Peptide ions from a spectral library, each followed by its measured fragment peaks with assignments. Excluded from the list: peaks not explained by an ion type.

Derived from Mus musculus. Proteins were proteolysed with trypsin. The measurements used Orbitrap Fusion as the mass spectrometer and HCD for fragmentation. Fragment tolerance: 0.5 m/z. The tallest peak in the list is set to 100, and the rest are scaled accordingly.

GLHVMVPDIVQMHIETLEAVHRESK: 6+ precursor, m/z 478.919
1411.85=3% (y_12)
1299.63=6% (y_11 M+1)
1298.78=8% (y_11)
1169.65=4% (y_10)
1069.61=4% (y_9 M+1)
1068.66=5% (y_9)
955.29=16% (y_8)
954.09=15% (y_16++)
934.42=6% (a_9)
904.67=18% (y_15++)
840.65=41% (y_14++)
826.47=15% (y_7)
775.40=18% (y_13++)
755.50=18% (y_6)
712.53=27% (y_18+++)
706.55=34% (y_12++)
656.35=46% (y_5)
649.87=23% (y_11++)
638.27=33% (b_6 M+1)
637.27=68% (b_6)
636.44=39% (y_16+++)
539.27=37% (b_5 M+1)
538.25=100% (b_5)
413.86=80% (y_7++)
407.23=90% (b_4)
328.72=60% (y_5++)
308.19=66% (b_3)
234.13=31% (y_2)
147.12=20% (y_1)
143.12=21% (a_2)
129.19=33% (y_1-H2O)
Confidence in the match: 99%

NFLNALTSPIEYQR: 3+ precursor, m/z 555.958
1178.65=1% (y_10 M+1)
1177.66=2% (y_10)
1107.62=3% (y_9 M+1)
1106.54=5% (y_9)
994.47=17% (y_8 M+1)
993.50=29% (y_8)
893.41=13% (y_7 M+1)
892.44=26% (y_7)
806.40=37% (y_6 M+1)
805.38=90% (y_6)
757.42=8% (b_7-NH3)
709.31=12% (y_5 M+1)
708.36=31% (y_5)
656.32=8% (b_6-NH3)
596.28=21% (y_4 M+1)
595.27=73% (y_4)
561.26=11% (b_5 M+1)
560.25=33% (b_5)
466.21=28% (y_3)
446.84=24% (y_7++)
403.36=100% (y_6++)
375.17=14% (b_3)
337.34=5% (b_6++)
303.29=5% (y_2)
262.13=20% (b_2)
234.19=46% (a_2)
175.16=16% (y_1)
120.21=9% (imm. F)
Confidence in the match: 99%

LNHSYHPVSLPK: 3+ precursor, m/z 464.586
1130.54=1% (b_10-H2O)
1035.54=2% (b_9)
1028.50=4% (y_9 M+1)
1027.49=6% (y_9)
1017.46=4% (b_9-H2O)
940.49=4% (y_8)
753.37=8% (b_6 M+1)
752.36=17% (b_6)
641.31=12% (y_6 M+1)
640.40=45% (y_6)
582.94=29% (y_10++)
518.41=26% (b_9++)
509.43=41% (b_9-H2O++)
389.10=34% (y_7++ or y_10+++)
320.85=70% (y_6++)
244.20=57% (y_2)
226.18=17% (y_2-H2O)
147.16=32% (y_1)
136.14=100% (imm. Y)
129.13=44% (y_1-H2O)
Confidence in the match: 99%

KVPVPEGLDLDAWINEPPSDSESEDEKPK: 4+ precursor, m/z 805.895
1445.57=7% (y_13 M+1)
1444.63=11% (y_13)
1421.71=7% (b_13 M+1)
1420.74=10% (b_13)
1348.55=4% (y_12 M+1)
1347.59=7% (y_12)
1235.61=17% (b_12 M+1)
1234.62=22% (b_12)
1201.38=6% (y_21++)
994.17=15% (y_17++)
935.58=7% (b_9)
901.16=33% (y_16++)
844.62=48% (y_15++)
787.64=10% (y_14++)
778.65=19% (y_14-H2O++)
722.97=100% (y_13++)
710.98=8% (b_13++)
618.15=10% (b_12++)
501.44=6% (y_4)
424.47=12% (b_4)
244.28=16% (y_2)
228.34=8% (b_2)
226.28=4% (y_2-H2O)
159.20=32% (imm. W)
129.27=14% (y_1-H2O)
Confidence in the match: 99%